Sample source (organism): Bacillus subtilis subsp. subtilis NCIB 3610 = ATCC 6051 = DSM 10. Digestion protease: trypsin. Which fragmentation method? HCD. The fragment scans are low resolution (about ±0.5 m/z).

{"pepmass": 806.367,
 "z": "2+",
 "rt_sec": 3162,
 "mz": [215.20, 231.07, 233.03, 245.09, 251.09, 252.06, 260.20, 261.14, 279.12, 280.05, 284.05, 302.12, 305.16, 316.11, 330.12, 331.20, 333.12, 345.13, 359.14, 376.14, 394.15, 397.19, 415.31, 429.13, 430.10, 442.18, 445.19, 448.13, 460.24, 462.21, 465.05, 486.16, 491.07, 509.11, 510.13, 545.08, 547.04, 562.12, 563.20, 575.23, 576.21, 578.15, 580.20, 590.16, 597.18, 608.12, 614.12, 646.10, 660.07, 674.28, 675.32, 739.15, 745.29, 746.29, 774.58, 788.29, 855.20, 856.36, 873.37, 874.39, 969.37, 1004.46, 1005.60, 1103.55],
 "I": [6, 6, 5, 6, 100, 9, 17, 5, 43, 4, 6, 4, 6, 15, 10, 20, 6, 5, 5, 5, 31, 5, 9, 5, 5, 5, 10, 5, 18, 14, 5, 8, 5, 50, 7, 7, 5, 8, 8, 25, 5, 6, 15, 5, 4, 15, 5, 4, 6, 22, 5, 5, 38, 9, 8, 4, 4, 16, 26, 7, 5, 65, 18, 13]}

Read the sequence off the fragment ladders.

Precursor (2+) at m/z 806.367: neutral mass 1610.719 Da.

For the y series, read from the C-terminus and start from water plus a proton (19.018):
y2 260.20: +241.18 = a gap consistent with K/Q + L/I
y3 331.20: +71.00 = A
y4 460.24: +129.04 = E
y5 575.23: +114.99 = D
y6 674.28: +99.05 = V
y7 745.29: +71.01 = A
y8 873.37: +128.08 = K/Q
y9 1004.46: +131.09 = M
y10 1103.55: +99.09 = V
Remaining mass between the last y ion and MH+: 508.18 = a stretch of undetermined residues

Reading from the N-terminal end, the b series starts at a proton (1.007):
b2 279.12: +278.11 = a gap consistent with D + Y, or F + M, or M + M(+15.99)
b3 394.15: +115.03 = D
b4 509.11: +114.96 = D
b5 608.12: +99.01 = V
b6 739.15: +131.03 = M

These steps get as far as [278.11]DDVM(K/Q)AVDEA[241.18], leaving the gaps open.

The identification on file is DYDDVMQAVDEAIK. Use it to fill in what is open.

DY weighs 278.090, for the gap of 278.11.
IK weighs 241.179, for the gap of 241.18.
The peptide's calculated mass is 1610.713 Da.

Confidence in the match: 0.99
Annotation: a2 (251.09) | y2 (260.20) | b2 (279.12) | y3 (331.20) | b3-H2O (376.14) | b3 (394.15) | y4-H2O (442.18) | y4 (460.24) | b4-H2O (491.07) | b4 (509.11) | b4+i (510.13) | y5 (575.23) | y5+i (576.21) | a5 (580.20) | b5-H2O (590.16) | b5 (608.12) | y6 (674.28) | y6+i (675.32) | b6 (739.15) | y7 (745.29) | y7+i (746.29) | y8-NH3 (856.36) | y8 (873.37) | y8+i (874.39) | y9 (1004.46) | y9+i (1005.60) | y10 (1103.55)